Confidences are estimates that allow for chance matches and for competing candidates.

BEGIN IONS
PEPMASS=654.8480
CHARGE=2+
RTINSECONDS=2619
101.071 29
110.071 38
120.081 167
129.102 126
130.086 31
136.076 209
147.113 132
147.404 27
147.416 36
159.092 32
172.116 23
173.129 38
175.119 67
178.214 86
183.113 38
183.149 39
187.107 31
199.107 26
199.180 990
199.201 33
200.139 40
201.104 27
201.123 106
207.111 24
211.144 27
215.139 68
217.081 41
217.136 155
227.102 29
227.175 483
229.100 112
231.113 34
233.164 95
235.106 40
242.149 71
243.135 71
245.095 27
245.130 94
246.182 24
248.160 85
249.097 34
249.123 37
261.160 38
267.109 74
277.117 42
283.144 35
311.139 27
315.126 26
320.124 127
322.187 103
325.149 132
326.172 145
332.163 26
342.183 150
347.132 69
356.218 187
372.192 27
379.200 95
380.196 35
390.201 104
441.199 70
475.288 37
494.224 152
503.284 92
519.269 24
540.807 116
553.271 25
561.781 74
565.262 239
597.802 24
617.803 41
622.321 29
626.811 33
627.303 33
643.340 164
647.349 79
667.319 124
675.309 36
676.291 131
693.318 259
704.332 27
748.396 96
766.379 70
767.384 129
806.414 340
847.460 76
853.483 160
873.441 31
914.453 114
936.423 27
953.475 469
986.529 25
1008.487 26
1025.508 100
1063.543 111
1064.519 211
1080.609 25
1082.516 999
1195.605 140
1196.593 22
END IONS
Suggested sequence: IIEFLQADMTK
P(correct): 99%
Monoisotopic mass: 1307.6795 Da
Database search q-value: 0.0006
Precursor neutral mass: 1307.681 Da
Order taken from the database: none
Peak annotations: 101.071 -> imm. Q | 120.081 -> imm. F | 129.102 -> y1-H2O | 130.086 -> y1-NH3 | 147.113 -> y1 | 199.180 -> a2 | 215.139 -> internal IE-CO | 227.175 -> b2 | 233.164 -> internal FL-CO | 242.149 -> internal LQ | 243.135 -> internal IE | 248.160 -> y2 | 249.123 -> internal EF-CO | 261.160 -> internal FL | 277.117 -> internal EF | 315.126 -> internal QAD | 356.218 -> b3 | 372.192 -> internal IEF-H2O | 379.200 -> y3 | 390.201 -> internal IEF | 475.288 -> a4 | 494.224 -> y4 | 503.284 -> b4 | 565.262 -> y5 | 675.309 -> y6-H2O | 676.291 -> y6-NH3 | 693.318 -> y6 | 806.414 -> y7 | 953.475 -> y8 | 1064.519 -> y9-H2O | 1082.516 -> y9 | 1195.605 -> y10 | 1196.593 -> y10 isotope

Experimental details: Instrument: Orbitrap Fusion ETD (fragmentation by HCD). The sample consists of synthetic peptides.